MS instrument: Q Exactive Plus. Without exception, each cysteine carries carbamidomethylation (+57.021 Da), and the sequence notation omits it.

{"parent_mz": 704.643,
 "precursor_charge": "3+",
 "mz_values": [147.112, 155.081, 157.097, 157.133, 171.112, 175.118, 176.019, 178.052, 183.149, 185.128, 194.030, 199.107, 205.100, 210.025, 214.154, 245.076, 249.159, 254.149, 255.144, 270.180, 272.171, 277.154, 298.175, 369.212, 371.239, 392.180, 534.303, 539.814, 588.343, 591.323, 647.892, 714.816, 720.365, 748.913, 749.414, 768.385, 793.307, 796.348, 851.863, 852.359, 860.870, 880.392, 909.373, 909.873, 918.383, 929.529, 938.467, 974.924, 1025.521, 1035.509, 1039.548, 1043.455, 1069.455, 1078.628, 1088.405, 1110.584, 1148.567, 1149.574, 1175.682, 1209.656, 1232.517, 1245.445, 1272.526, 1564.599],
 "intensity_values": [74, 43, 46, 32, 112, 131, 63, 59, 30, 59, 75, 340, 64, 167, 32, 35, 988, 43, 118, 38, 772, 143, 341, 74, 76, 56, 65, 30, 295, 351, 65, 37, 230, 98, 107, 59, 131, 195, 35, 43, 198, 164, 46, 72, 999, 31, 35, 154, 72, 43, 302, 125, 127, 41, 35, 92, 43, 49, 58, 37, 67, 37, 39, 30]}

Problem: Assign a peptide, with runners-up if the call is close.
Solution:
#1 YIDEYRNDYCEGYVPR (confidence 99%)

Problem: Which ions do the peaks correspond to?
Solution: y1 at 175.12, internal DE at 245.08, a2 at 249.16, y2-NH3 at 255.14, y2 at 272.17, b2 at 277.15, y3 at 371.24, b3 at 392.18, y4 at 534.30, y5 at 591.32, y11++ at 714.82, y6 at 720.37, y12++ at 796.35, y13-H2O++ at 851.86, y13-NH3++ at 852.36, y13++ at 860.87, y7 at 880.39, y14-H2O++ at 909.37, y14-NH3++ at 909.87, y14++ at 918.38, y15++ at 974.92, y8 at 1043.46, b8 at 1069.46, b9 at 1232.52, y10 at 1272.53